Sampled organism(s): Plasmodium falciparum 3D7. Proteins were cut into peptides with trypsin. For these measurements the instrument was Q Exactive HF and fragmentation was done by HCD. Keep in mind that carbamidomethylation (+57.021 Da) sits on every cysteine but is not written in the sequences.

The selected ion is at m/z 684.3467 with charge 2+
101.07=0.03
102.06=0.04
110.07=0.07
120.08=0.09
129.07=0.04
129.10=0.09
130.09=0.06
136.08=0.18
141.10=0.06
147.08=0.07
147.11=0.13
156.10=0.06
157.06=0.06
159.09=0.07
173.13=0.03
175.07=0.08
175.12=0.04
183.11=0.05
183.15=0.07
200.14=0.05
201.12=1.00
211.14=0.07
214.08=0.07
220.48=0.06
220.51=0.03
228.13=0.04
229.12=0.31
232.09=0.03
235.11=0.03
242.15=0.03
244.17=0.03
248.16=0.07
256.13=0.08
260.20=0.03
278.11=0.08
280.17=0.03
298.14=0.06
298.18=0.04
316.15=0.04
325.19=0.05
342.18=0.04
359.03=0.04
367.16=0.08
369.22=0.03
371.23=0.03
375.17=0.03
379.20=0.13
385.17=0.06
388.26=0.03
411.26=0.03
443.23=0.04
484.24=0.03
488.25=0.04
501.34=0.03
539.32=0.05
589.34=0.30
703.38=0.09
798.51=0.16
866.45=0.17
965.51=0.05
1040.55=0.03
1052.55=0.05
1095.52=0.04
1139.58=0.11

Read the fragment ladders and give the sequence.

Taking the precursor at m/z 684.3467 with its charge of 2+, we get a neutral mass of 1366.679 Da.

y-ion ladder, read starting at the C-terminus, from H2O plus a proton (19.018):
y1 147.11: +128.09 = K
y2 248.16: +101.05 = T
y3 379.20: +131.04 = M
y5 589.34: +210.14 = a gap, perhaps L/I + P
y6 703.38: +114.04 = N
y7 866.45: +163.07 = Y
y8 965.51: +99.06 = V
y9 1052.55: +87.04 = S
y10 1139.58: +87.03 = S
Delta mass, final y ion to intact peptide (MH+): 228.11 = a gap, perhaps D + L/I, or E + V, or M + P

Reading from the N-terminal end, the b series starts at a proton (1.007):
b2 229.12: +228.11 = a gap, perhaps D + L/I, or E + V, or M + P
b3 316.15: +87.03 = S

Putting the steps together: (228.11 Da)SSVYN(210.14 Da)MTK. This is not a full sequence.

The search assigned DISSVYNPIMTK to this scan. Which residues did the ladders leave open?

228.11 = DI (calculated 228.111)
210.14 = PI (calculated 210.137)
Peptide mass: 1366.680 Da (calculated).

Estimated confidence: confident
Fragment matches:
129.10	y1-18
130.09	y1-17
136.08	immonium Y
147.08	int(SS-28)
147.11	y1
157.06	int(SS-18)
175.07	int(SS)
183.15	int(PI-28)
201.12	a2
211.14	int(PI)
229.12	b2
248.16	y2
278.11	int(YN)
298.14	b3-18
316.15	b3
325.19	int(NPI)
342.18	int(PIM)
375.17	int(YNP)
379.20	y3
385.17	b4-18
443.23	int(PIMT)
484.24	b5-18
488.25	int(YNPI)
589.34	y5
703.38	y6
866.45	y7
965.51	y8
1052.55	y9
1139.58	y10